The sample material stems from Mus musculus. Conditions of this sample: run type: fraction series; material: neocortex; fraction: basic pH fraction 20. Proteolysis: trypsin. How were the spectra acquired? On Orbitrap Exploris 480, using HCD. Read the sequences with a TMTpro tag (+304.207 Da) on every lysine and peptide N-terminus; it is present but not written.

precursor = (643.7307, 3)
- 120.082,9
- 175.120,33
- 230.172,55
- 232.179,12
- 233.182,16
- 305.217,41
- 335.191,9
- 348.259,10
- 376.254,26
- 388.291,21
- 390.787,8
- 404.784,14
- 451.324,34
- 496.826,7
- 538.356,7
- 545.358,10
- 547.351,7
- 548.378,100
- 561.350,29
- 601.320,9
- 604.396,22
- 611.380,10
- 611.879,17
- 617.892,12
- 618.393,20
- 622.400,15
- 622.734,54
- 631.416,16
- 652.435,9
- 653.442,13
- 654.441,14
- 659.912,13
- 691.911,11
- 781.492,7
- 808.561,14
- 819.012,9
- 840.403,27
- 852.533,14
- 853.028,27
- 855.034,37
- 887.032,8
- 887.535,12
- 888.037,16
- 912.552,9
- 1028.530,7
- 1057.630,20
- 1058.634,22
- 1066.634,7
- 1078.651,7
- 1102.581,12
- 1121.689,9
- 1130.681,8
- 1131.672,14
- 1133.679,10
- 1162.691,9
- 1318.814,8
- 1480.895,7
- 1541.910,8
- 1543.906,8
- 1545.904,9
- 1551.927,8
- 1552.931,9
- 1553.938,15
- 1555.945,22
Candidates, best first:
- AKPSELM[Oxidation]PK (confident)
Elemental formula: C68[13C]21H152N14[15N]6O23S
Calculated monoisotopic mass: 1928.1587 Da
Error: +6.0 ppm
Explained intensity: 35%
Bond coverage: 7 of 8
Protein: WASH complex subunit 5 (Washc5, Q8C2E7)
Residues: 732-740
Organism: Mus musculus
Neutral mass: 1928.170 Da
Matched peaks: 305.217 whole tag, 348.259 a1, 376.254 b1, 404.784 b2 2+, 451.324 y1, 496.826 b4 2+, 548.378 y2, 561.350 b5 2+, 617.892 b6 2+, 622.400 prec-CH4SO 3+, 631.416 y3-CH4SO, 808.561 b2, 1057.630 y7-CH4SO, 1058.634 y7-CH4SO isotope, 1121.689 b5, 1553.938 y8